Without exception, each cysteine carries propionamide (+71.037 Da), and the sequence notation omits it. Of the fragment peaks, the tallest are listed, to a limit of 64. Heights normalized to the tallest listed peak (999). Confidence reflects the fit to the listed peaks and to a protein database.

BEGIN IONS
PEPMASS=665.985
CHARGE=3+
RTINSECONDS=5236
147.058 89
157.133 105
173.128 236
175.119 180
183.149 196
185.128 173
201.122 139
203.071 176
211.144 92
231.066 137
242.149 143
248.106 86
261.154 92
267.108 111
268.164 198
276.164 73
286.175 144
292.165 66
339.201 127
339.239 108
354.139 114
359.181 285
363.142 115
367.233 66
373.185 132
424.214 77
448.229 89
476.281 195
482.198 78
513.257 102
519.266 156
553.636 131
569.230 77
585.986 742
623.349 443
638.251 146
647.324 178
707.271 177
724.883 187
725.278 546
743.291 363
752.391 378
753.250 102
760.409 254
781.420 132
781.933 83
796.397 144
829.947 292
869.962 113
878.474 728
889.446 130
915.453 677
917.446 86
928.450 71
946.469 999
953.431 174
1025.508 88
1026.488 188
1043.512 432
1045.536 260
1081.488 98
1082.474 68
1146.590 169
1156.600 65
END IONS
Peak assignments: {"y7": 915.453, "b7-H2O": 725.278, "y5": 623.349, "y8": 1043.512, "y6": 752.391, "b7": 743.291, "y4": 476.281, "y8-NH3": 1026.488, "y1": 175.119, "b9": 953.431, "b6-H2O": 638.251, "int PIQ": 339.201, "b3-H2O": 363.142, "b2": 267.108, "y8-H2O(2+)": 513.257, "b10": 1081.488, "y8-H2O": 1025.508, "b4": 482.198, "b5": 569.230, "y2": 276.164, "y9": 1156.600}
Peptide: HENTSSSPIQYEFSLTR - very high, 99%
PTMs: none
Elemental formula: C86H130N24O31
Bond coverage: 12 of 16
From protein: Thy-1 membrane glycoprotein (THY1, P04216)
Location: 40-56
Organism: Homo sapiens
Neutral mass: 1994.933 Da

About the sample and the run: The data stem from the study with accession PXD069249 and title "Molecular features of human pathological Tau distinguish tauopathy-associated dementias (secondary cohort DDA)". Species: Homo sapiens. Recorded for this sample: material: brain tissue, Brodmann area 39; extract: sarkosyl-insoluble fraction; clinical group: corticobasal degeneration. Protease for the digest: trypsin. Instrument: Q Exactive HF, HCD.